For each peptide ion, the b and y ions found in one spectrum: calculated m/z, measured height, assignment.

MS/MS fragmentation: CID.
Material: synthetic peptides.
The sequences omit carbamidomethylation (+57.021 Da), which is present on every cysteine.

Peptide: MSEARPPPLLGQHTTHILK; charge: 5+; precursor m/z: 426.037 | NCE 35
147.11[3] "y1"
170.78[4] "y4+++"
187.14[2] "y3++"
204.47[1] "y5+++"
219.08[7] "b2"
238.15[1] "y6+++"
260.20[9] "y2"
283.84[4] "y7+++"
288.13[4] "b5++"
326.52[1] "y8+++"
336.66[4] "b6++"
345.53[8] "y9+++"
348.12[6] "b3"
373.28[6] "y3"
383.22[21] "y10+++"
385.19[80] "b7++"
420.92[1] "y11+++"
433.71[21] "b8++"
453.27[7] "y12+++"
472.25[5] "b13+++"
485.62[8] "y13+++"
489.28[4] "y8++"
490.26[17] "b9++"
510.34[5] "y4"
517.79[90] "y9++"
517.97[90] "y14+++"
539.61[5] "b15+++"
546.80[5] "b10++"
570.01[5] "y15+++"
574.33[82] "y10++"
575.26[22] "b5"
575.31[22] "b11++"
585.30[5] "b16+++"
593.68[100] "y16+++"
611.39[3] "y5"
630.87[23] "y11++"
636.70[8] "y17+++"
639.34[1] "b12++"
660.69[1] "b18+++"
665.71[1] "y18+++"
672.31[1] "b6"
679.40[25] "y12++"
712.44[2] "y6"
758.39[1] "b14++"
769.37[1] "b7"
776.45[3] "y14++"
849.49[3] "y7"
866.42[1] "b8"
977.55[1] "y8"
979.50[1] "b9"
1147.66[1] "y10"

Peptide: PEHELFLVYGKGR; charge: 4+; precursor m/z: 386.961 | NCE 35
116.57[1] "y2++"
175.12[1] "y1"
180.62[1] "y3++"
182.58[6] "b3++"
194.11[1] "y5+++"
209.13[4] "y4++"
227.10[1] "b2"
227.13[1] "y6+++"
232.14[9] "y2"
247.11[17] "b4++"
264.83[4] "y7+++"
290.66[35] "y5++"
303.65[40] "b5++"
313.85[25] "y8+++"
340.20[39] "y6++"
351.55[6] "y9+++"
360.24[9] "y3"
364.16[29] "b3"
377.18[10] "b6++"
394.56[1] "y10+++"
396.74[47] "y7++"
417.26[33] "y4"
433.72[12] "b7++"
440.25[5] "y11+++"
457.57[2] "b12+++"
470.27[100] "y8++"
483.26[10] "b8++"
483.26[10] "y12+++"
493.20[34] "b4"
526.82[28] "y9++"
580.32[33] "y5"
591.34[9] "y10++"
593.30[1] "b10++"
606.29[15] "b5"
657.35[1] "b11++"
679.39[13] "y6"
685.86[1] "b12++"
724.39[1] "y12++"
753.36[6] "b6"
792.47[2] "y7"
866.44[5] "b7"
939.54[1] "y8"
965.51[1] "b8"

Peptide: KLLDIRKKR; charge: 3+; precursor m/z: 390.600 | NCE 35
152.11[1] "y2++"
175.12[4] "y1"
178.14[1] "b3++"
216.16[1] "y3++"
242.19[1] "b2"
292.19[1] "b5++"
294.21[1] "y4++"
303.21[1] "y2"
350.75[100] "y5++"
355.27[2] "b3"
370.24[4] "b6++"
408.26[1] "y6++"
431.31[1] "y3"
434.29[1] "b7++"
464.81[6] "y7++"
470.30[31] "b4"
498.34[4] "b8++"
521.35[10] "y8++"
583.38[1] "b5"
587.41[1] "y4"
700.49[1] "y5"
739.48[1] "b6"
867.58[1] "b7"

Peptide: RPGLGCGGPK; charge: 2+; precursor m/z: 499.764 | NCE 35
147.11[3] "y1"
241.15[41] "b5++"
244.17[29] "y2"
254.16[13] "b2"
259.62[5] "y5++"
288.13[6] "y6++"
301.19[13] "y3"
311.18[6] "b3"
321.16[4] "b6++"
349.67[6] "b7++"
358.21[16] "y4"
373.19[33] "y8++"
378.18[16] "b8++"
421.71[27] "y9++"
424.27[13] "b4"
481.29[66] "b5"
518.24[5] "y5"
575.26[33] "y6"
641.32[15] "b6"
688.34[9] "y7"
698.34[20] "b7"
745.37[22] "y8"
755.36[100] "b8"
842.42[54] "y9"
852.41[6] "b9"

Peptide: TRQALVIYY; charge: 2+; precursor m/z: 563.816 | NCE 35
182.08[11] "y1"
229.13[1] "b4++"
258.16[1] "b2"
335.21[1] "b6++"
345.14[29] "y2"
386.21[1] "b3"
391.75[3] "b7++"
457.25[2] "b4"
458.23[34] "y3"
473.28[100] "b8++"
513.29[1] "y8++"
557.30[1] "y4"
570.34[4] "b5"
669.40[19] "b6"
670.38[6] "y5"
741.42[1] "y6"
782.49[31] "b7"
869.48[1] "y7"
945.55[21] "b8"
1025.58[1] "y8"

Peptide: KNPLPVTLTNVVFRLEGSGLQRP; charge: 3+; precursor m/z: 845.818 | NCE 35
243.15[1] "b2"
257.16[1] "y4++"
272.17[1] "y2"
325.21[2] "b6++"
329.19[1] "y6++"
340.20[1] "b3"
400.23[1] "y3"
422.22[1] "y8++"
432.27[1] "b8++"
453.28[2] "b4"
482.79[1] "b9++"
513.31[1] "y4"
550.33[1] "b5"
556.81[1] "y10++"
570.34[1] "y5"
589.35[1] "b11++"
630.35[1] "y11++"
649.40[1] "b6"
657.37[1] "y6"
679.88[1] "y12++"
712.42[1] "b13++"
714.39[4] "y7"
729.41[1] "y13++"
750.45[1] "b7"
786.44[2] "y14++"
790.47[2] "b14++"
836.96[4] "y15++"
863.53[3] "b8"
893.50[2] "y16++"
911.53[2] "b16++"
944.03[7] "y17++"
956.52[1] "y9"
964.58[3] "b9"
983.56[1] "b18++"
993.56[3] "y18++"
1012.07[1] "b19++"
1042.09[100] "y19++"
1068.61[1] "b20++"
1078.63[1] "b10"
1098.63[2] "y20++"
1112.62[1] "y10"
1132.64[1] "b21++"
1147.16[84] "y21++"
1177.69[1] "b11"
1204.18[19] "y22++"
1210.69[2] "b22++"
1259.69[1] "y11"
1276.76[1] "b12"
1358.75[1] "y12"
1423.83[1] "b13"
1457.82[1] "y13"
1571.87[1] "y14"
1579.93[1] "b14"
1672.91[1] "y15"
1879.08[1] "b17"